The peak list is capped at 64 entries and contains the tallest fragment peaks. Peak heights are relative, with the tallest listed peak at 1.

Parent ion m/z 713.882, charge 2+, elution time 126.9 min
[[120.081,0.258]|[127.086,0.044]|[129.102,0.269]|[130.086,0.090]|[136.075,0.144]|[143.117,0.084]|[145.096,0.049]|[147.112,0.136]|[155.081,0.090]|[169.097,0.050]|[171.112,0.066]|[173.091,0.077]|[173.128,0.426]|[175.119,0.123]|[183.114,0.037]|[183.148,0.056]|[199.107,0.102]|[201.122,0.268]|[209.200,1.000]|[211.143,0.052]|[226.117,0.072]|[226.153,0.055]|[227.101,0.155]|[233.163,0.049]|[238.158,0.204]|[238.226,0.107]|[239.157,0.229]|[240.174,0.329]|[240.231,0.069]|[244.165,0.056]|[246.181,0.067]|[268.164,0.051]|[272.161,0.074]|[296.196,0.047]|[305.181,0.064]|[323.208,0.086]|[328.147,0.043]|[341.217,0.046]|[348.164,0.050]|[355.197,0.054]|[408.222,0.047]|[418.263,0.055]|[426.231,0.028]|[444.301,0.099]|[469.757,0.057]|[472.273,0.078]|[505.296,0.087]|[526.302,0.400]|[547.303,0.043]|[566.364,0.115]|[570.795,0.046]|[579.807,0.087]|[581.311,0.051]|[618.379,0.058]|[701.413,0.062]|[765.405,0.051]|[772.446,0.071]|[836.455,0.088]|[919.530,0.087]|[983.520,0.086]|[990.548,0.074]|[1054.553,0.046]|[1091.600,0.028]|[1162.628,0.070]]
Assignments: 147.11 [y1], 305.18 [y3], 418.26 [y4], 505.30 [y5], 618.38 [y6], 765.41 [y7], 836.46 [y8], 983.52 [y9], 1054.55 [y10], 201.12 [b2], 272.16 [b3], 129.10 [y1-H2O], 130.09 [y1-NH3], 701.41 [y7-CH4SO], 1091.60 [y11-CH4SO], 183.11 [b2-H2O], 355.20 [b4-H2O], 426.23 [b5-H2O], 173.13 [a2], 244.17 [a3], 120.08 [imm(F)]
Peptide call: SIATAFAM[+15.9949]LSLGTK
Probability: 0.99
PTMs: oxidation on M8
Elemental formula: C63H107N15O20S
Calculated monoisotopic mass: 1425.7538 Da
Bonds covered: 11 of 13
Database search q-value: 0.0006
Organism: Homo sapiens
Measured neutral mass: 1425.749 Da
Termini: one end was not made by the enzyme
Order taken from the database: S1-I2, G12-T13

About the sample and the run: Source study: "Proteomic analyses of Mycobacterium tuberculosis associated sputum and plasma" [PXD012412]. The study's record names Mycobacterium tuberculosis and Homo sapiens. Conditions of this sample: extract: FASP tryptic digest. Peptides were generated by digestion with trypsin. Instrument used: Q Exactive. Fragmentation used: HCD.